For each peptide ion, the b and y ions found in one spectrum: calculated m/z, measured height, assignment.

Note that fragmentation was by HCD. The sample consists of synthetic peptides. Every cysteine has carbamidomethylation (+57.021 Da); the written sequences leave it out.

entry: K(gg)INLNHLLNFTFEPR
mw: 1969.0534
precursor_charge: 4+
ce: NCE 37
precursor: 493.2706
msms:
  136.589: 200  # y2++
  175.119: 2300  # y1
  272.172: 10000  # y2
  274.645: 300  # y4++
  356.229: 500  # b2
  401.214: 1400  # y3
  417.733: 1899  # b6++
  470.272: 500  # b3
  474.275: 1300  # b7++
  512.267: 100  # y8++
  530.817: 1000  # b8++
  548.283: 8198  # y4
  583.356: 300  # b4
  587.838: 1400  # b9++
  649.330: 1899  # y5
  661.372: 200  # b10++
  694.359: 100  # y11++
  697.399: 600  # b5
  796.399: 200  # y6
  834.458: 900  # b6
  947.542: 500  # b7
  1060.626: 200  # b8

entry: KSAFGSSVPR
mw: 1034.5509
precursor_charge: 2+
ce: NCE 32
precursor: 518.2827
msms:
  175.119: 500  # y1
  216.134: 1100  # b2
  272.172: 1100  # y2
  273.156: 300  # y5++
  287.171: 600  # b3
  371.240: 300  # y3
  375.201: 200  # y7++
  434.240: 500  # b4
  458.272: 700  # y4
  491.261: 100  # b5
  545.304: 1100  # y5
  578.293: 100  # b6
  602.326: 5400  # y6
  749.394: 3899  # y7
  764.394: 400  # b8
  820.431: 5498  # y8
  907.463: 10000  # y9

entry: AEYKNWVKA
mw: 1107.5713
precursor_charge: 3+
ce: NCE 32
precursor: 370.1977
msms:
  201.087: 3301  # b2
  218.150: 10000  # y2
  317.218: 2400  # y3
  373.221: 1600  # y6++
  454.753: 1400  # y7++
  503.298: 1300  # y4
  510.269: 700  # b8++
  617.341: 3000  # y5
  745.436: 2300  # y6

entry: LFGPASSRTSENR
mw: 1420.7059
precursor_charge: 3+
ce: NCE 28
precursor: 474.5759
msms:
  261.160: 500  # b2
  289.162: 300  # y2
  318.181: 200  # b3
  468.728: 200  # y8++
  504.247: 300  # y9++
  552.773: 1200  # y10++
  581.284: 10000  # y11++
  654.818: 3000  # y12++

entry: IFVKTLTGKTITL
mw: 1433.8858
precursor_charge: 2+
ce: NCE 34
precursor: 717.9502
msms:
  132.102: 500  # y1
  261.160: 10000  # b2
  346.234: 200  # y3
  360.228: 1200  # b3
  488.323: 400  # b4
  494.813: 300  # b9++
  538.340: 1000  # y10++
  545.337: 1600  # b10++
  575.376: 300  # y5
  587.874: 1000  # y11++
  589.371: 1400  # b5
  601.879: 500  # b11++
  632.398: 800  # y6
  652.403: 300  # b12++
  702.455: 700  # b6
  733.445: 1000  # y7
  803.503: 700  # b7
  846.529: 800  # y8
  860.524: 300  # b8
  947.577: 1500  # y9
  988.619: 600  # b9
  1075.672: 1400  # y10
  1089.667: 700  # b10
  1174.741: 600  # y11
  1202.751: 300  # b11

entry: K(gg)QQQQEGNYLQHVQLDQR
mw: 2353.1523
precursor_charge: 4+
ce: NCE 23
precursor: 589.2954
msms:
  250.135: 300  # b3++
  303.178: 2000  # y2
  314.164: 1801  # b4++
  371.204: 1300  # b2
  378.193: 1801  # b5++
  418.204: 200  # y3
  433.898: 300  # y10+++
  442.715: 2300  # b6++
  448.241: 600  # y7++
  471.225: 500  # b7++
  471.913: 300  # y11+++
  490.920: 300  # y12+++
  499.262: 1500  # b3
  512.270: 1300  # y8++
  528.247: 600  # b8++
  531.289: 300  # y4
  533.934: 200  # y13+++
  568.812: 3601  # y9++
  576.620: 600  # y14+++
  609.779: 700  # b9++
  619.306: 200  # y15+++
  627.321: 1801  # b4
  650.344: 3301  # y10++
  659.347: 500  # y5
  661.993: 500  # y16+++
  707.365: 2600  # y11++
  727.354: 1200  # b17+++
  735.876: 10000  # y12++
  755.379: 900  # b5
  758.416: 300  # y6
  800.397: 4299  # y13++
  864.427: 800  # y14++
  884.422: 300  # b6
  895.474: 300  # y7
  941.444: 200  # b7
  1023.533: 100  # y8
  1055.486: 100  # b8

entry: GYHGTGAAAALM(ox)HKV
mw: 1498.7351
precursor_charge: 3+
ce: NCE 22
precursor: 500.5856
msms:
  246.181: 1334  # y2
  322.183: 1334  # y5++
  357.702: 2668  # y6++
  358.151: 4667  # b3
  383.240: 667  # y3
  393.221: 3333  # y7++
  393.680: 3333  # b9++
  428.739: 1334  # y8++
  429.199: 2001  # b10++
  492.768: 667  # y10++
  530.276: 2668  # y4
  543.292: 667  # y11++
  571.803: 10000  # y12++
  627.788: 667  # b13++
  640.332: 4667  # y13++
  643.360: 3333  # y5
  644.279: 1334  # b7
  714.397: 3333  # y6
  715.316: 3333  # b8
  785.434: 1334  # y7
  786.353: 2001  # b9
  857.390: 1334  # b10

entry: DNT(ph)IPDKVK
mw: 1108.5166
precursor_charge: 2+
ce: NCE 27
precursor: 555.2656
msms:
  147.113: 1000  # y1
  230.077: 1300  # b2
  246.181: 400  # y2
  293.682: 300  # y5++
  374.276: 800  # y3
  411.091: 1600  # b3
  440.731: 200  # y7++
  497.752: 2500  # y8++
  524.175: 300  # b4
  586.356: 10000  # y5
  699.440: 1200  # y6
  880.454: 200  # y7
  963.418: 200  # b8

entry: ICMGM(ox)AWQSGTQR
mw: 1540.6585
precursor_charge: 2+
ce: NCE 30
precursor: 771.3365
msms:
  175.119: 1510  # y1
  274.122: 10000  # b2
  303.178: 566  # y2
  404.225: 378  # y3
  405.162: 1132  # b3
  461.247: 3020  # y4
  462.184: 944  # b4
  548.279: 7734  # y5
  609.219: 944  # b5
  634.779: 1321  # y11++
  676.337: 7925  # y6
  680.256: 566  # b6
  714.794: 2642  # y12++
  862.417: 9058  # y7
  866.336: 378  # b7
  933.454: 7168  # y8
  994.394: 378  # b8
  1080.489: 2642  # y9
  1137.511: 7925  # y10
  1268.551: 7734  # y11
  1428.582: 378  # y12

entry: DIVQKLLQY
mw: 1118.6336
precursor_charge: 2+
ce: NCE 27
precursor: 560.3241
msms:
  182.081: 5000  # y1
  229.118: 10000  # b2
  310.140: 2100  # y2
  328.187: 2200  # b3
  349.216: 100  # b6++
  396.734: 200  # y6++
  405.758: 300  # b7++
  423.224: 500  # y3
  446.269: 3899  # y7++
  456.245: 700  # b4
  469.787: 500  # b8++
  536.308: 300  # y4
  584.340: 700  # b5
  664.403: 3799  # y5
  697.424: 2800  # b6
  792.461: 6401  # y6
  810.508: 4099  # b7
  891.530: 9102  # y7
  938.567: 2400  # b8

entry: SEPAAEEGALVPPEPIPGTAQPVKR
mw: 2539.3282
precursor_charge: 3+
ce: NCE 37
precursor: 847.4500
msms:
  175.119: 1600  # y1
  217.082: 1200  # b2
  303.214: 200  # y2
  314.135: 500  # b3
  385.172: 300  # b4
  400.243: 200  # y7++
  428.754: 300  # y8++
  456.209: 500  # b5
  477.280: 5498  # y9++
  499.335: 2300  # y4
  533.822: 100  # y10++
  582.348: 600  # y11++
  585.251: 300  # b6
  627.394: 700  # y5
  646.870: 100  # y12++
  695.396: 600  # y13++
  698.431: 800  # y6
  714.294: 200  # b7
  743.922: 9600  # y14++
  771.316: 100  # b8
  799.478: 500  # y7
  842.353: 600  # b9
  856.500: 1200  # y8
  953.553: 10000  # y9
  1054.505: 100  # b11
  1066.637: 300  # y10
  1163.690: 3301  # y11
  1292.732: 500  # y12
  1389.785: 1200  # y13
  1486.838: 2000  # y14